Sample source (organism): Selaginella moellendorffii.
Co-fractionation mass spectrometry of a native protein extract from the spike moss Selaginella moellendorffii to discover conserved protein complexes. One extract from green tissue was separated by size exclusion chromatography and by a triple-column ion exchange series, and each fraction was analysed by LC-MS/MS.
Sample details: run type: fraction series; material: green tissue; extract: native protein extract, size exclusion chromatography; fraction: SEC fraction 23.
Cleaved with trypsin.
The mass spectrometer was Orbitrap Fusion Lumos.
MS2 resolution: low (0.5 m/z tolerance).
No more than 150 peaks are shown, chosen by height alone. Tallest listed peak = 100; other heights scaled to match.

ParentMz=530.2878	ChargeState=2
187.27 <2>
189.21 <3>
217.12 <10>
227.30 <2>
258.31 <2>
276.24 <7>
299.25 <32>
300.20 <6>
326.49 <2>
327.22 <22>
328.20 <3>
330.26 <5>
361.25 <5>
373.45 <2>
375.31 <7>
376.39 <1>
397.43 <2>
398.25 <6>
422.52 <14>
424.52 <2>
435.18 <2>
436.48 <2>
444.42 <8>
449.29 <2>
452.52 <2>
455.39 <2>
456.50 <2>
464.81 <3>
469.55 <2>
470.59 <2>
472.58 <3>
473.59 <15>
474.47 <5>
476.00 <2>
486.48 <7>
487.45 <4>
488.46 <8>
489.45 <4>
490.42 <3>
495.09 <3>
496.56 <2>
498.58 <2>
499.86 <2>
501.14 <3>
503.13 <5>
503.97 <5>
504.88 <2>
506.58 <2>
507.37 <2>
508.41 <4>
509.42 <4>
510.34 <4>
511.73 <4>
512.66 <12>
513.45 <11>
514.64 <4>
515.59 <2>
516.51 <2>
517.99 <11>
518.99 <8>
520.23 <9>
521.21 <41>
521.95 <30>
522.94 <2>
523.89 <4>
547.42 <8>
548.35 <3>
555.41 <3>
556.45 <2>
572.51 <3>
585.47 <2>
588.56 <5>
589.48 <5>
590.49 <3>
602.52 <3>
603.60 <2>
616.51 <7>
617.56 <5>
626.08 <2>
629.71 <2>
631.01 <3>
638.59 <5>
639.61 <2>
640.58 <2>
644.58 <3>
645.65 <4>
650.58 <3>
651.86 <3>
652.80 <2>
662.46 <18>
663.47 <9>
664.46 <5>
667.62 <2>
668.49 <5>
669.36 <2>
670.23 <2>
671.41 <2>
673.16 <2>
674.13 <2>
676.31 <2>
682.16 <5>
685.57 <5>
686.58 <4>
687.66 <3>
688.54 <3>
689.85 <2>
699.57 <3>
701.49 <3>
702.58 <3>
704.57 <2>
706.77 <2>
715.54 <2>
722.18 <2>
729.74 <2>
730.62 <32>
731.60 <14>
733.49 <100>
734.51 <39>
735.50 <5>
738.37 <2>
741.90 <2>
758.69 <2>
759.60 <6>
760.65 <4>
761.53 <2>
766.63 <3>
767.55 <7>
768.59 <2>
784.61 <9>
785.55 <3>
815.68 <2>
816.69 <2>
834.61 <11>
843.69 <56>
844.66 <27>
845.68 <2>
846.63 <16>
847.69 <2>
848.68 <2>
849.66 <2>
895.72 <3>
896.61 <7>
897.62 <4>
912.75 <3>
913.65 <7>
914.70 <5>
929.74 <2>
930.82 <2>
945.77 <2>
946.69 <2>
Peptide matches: {"SELNQLVEK": "confident, 99%"}
PTMs: none | Formula: C45H78N12O17 | Monoisotopic mass: 1058.5608 Da | Precursor mass error: +0.2 ppm | Explained intensity: 32% | Observed mass: 1058.561 Da | Residues the ladder does not order: S1-E2
Marked peaks:
a2: 189.21
b2: 217.12
y2-H2O: 258.31
y2: 276.24
b3: 330.26
y3: 375.31
y3 iso1: 376.39
y7++: 422.52
b4: 444.42
y4: 488.46
p-H2O++: 521.21
b5-NH3: 555.41
b5: 572.51
y5: 616.51
b6-NH3: 668.49
b6-NH3 iso1: 669.36
b6: 685.57
y6: 730.62
y6 iso1: 731.60
b7-NH3: 767.55
b7-NH3 iso1: 768.59
b7: 784.61
b7 iso1: 785.55
y7: 843.69
y7 iso1: 844.66
b8-NH3: 896.61
b8-NH3 iso1: 897.62
b8: 913.65
b8 iso1: 914.70